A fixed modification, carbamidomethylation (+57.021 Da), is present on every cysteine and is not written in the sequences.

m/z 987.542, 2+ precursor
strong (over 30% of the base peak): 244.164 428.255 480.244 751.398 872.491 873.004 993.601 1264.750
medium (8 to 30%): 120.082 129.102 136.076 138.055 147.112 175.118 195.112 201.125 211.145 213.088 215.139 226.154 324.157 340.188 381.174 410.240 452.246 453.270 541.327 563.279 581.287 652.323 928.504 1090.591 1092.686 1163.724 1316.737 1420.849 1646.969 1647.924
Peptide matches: {"ETPPEGVTAVPLEILPSPK": "high"}
Molecular formula: C90H148N20O29
Calculated mass: 1973.0721 Da
Backbone bonds with an ion: 11 of 18
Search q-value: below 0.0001
Order not fixed by the main ion series: E1-T2, P4-E5, G6-V7, P11-I14, P16-S17
Fragment annotation: {"y1-H2O": 129.102, "y1": 147.112, "internal PP": 195.112, "internal VT": 201.125, "internal PL": 211.145, "b2-H2O": 213.088, "y2-H2O": 226.154, "y2": 244.164, "internal PPE": 324.157, "internal PLE": 340.188, "y4-H2O": 410.240, "y4": 428.255, "internal PLEI": 453.270, "internal PPEGV": 480.244, "y5": 541.327, "y17 2+": 872.491, "y9": 993.601, "y10": 1092.686, "y11": 1163.724, "y12": 1264.750, "y14": 1420.849, "y16": 1646.969}

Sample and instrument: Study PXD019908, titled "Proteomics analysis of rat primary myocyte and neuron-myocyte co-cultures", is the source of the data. The analysed material came from Rattus norvegicus. The sample was digested using trypsin. Tandem mass spectra were obtained on Q Exactive.